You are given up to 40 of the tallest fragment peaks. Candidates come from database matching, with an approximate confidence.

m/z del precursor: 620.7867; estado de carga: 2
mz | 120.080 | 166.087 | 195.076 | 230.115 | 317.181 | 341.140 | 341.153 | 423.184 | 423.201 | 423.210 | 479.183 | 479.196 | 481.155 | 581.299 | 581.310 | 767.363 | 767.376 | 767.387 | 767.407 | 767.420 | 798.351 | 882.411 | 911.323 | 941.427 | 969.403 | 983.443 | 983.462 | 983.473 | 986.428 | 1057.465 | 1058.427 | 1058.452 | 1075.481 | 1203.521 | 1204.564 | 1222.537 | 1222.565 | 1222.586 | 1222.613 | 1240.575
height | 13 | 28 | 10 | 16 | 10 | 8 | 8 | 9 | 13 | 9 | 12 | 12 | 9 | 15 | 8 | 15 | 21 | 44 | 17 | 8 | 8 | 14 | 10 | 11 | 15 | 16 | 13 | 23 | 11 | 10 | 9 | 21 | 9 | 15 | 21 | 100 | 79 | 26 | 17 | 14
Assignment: QETDWRSTAF (prob. 99%)
Modifications: none | Chemical formula: C54H77N15O19 | Calculated monoisotopic mass: 1239.5520 Da | Intensity explained: 28% | Backbone bonds with an ion: 5 of 9 | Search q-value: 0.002 | Taxon: Homo sapiens | Observed mass: 1239.559 Da | Stretches of unproven order: Q1-E2, R6-A9
Assigned peaks: 166.087 = y1; 581.299 = y5; 767.387 = y6; 882.411 = y7; 983.462 = y8; 1075.481 = b9; 798.351 = b6-H2O; 986.428 = b8-H2O; 1057.465 = b9-H2O; 1058.452 = b9-NH3; 230.115 = a2; 120.080 = Imm-F

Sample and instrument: Sample organism: Homo sapiens. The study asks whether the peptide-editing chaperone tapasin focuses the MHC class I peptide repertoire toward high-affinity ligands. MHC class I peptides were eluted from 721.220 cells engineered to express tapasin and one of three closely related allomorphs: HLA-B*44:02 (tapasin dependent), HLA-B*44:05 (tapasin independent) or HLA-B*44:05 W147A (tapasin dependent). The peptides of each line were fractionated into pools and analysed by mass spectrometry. Experimental condition: strain: LCL 721.220; material: B-lymphoblast cell line; genotype: HLA-B*44:02 with tapasin; extract: MHC class I immunoaffinity purified peptides, acid eluted; fraction: 5. These are peptides measured without any protease digest. Run on TripleTOF 5600.